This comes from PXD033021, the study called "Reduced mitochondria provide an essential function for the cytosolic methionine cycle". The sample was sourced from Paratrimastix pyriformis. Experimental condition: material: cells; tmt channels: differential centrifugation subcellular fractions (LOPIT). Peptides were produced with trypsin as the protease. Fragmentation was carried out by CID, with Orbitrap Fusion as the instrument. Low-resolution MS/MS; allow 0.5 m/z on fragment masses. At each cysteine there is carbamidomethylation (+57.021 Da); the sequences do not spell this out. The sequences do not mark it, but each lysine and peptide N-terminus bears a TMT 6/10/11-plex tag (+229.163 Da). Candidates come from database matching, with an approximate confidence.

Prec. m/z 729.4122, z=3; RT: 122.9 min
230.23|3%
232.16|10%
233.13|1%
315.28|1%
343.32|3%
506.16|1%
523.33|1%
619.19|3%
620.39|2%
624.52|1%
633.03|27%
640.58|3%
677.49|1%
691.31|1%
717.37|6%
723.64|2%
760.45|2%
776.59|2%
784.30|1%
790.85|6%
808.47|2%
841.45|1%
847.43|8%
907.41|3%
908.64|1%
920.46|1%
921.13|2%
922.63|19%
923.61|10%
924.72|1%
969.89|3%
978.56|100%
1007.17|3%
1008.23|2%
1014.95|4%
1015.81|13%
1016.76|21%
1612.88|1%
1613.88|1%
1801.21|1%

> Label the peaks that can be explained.
232.16 (y2 +GR), 640.58 (y9 2+), 343.32 (b1 +I), 677.49 (b4 +YNG), 808.47 (b5 +M), 907.41 (b6 +V), 633.03 (b7 2+ +K), 717.37 (b9 2+ +PA), 790.85 (b10 2+ +F), 847.43 (b11 2+ +I), 315.28 (a1), 922.63 (y14 2+ or y8), 723.64 (precursor-H2O 3+)

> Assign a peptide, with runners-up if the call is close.
IYNGMVKPAFIFDGR [99%]

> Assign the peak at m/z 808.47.
Ion: b5. m/z: 808.47. Corresponds to the first 5 residues (IYNGM), charge 1+.